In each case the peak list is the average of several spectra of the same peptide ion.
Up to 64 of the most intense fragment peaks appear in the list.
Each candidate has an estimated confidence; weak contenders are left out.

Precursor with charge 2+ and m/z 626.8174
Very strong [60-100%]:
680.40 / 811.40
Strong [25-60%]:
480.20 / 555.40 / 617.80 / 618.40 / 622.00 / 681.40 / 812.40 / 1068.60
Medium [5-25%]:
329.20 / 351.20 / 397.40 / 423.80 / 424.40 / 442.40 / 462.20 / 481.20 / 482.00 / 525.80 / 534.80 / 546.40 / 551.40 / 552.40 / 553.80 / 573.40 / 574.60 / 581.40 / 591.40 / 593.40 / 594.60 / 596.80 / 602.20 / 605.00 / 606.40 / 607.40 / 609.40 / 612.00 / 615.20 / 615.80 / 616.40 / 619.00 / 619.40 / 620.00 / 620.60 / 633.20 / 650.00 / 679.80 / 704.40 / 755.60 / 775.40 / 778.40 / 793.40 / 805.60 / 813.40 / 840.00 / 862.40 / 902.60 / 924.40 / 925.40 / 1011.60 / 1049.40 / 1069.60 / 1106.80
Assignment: ALGSLMSLEM[+15.9949]GK
Confidence: secure, 99%
Next best: none
Molecular formula: C52H93N13O18S2
Explained intensity: 52%
Cleavages seen: 9 of 11
Matched peaks: 811.40 is y7+; 680.40 is y6+; 617.80 is p-H2O++; 480.20 is y4+; 681.40 is y6+ iso1; 812.40 is y7+ iso1; 555.40 is b6-H2O+; 1068.60 is y10+; 442.40 is b5+; 593.40 is y5+; 573.40 is b6+; 1069.60 is y10+ iso1; 351.20 is y3+; 424.40 is b5-H2O+; 481.20 is y4+ iso1; 534.80 is y10++; 924.40 is y8+; 329.20 is b4+; 902.60 is b9+; 591.40 is y11++; 594.60 is y5+ iso1; 1011.60 is y9+; 793.40 is y7-H2O+; 397.40 is y7-H2O++

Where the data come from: The specimen is from Danio rerio. Fragmentation method: CID. MS2 resolution: low (0.5 m/z tolerance).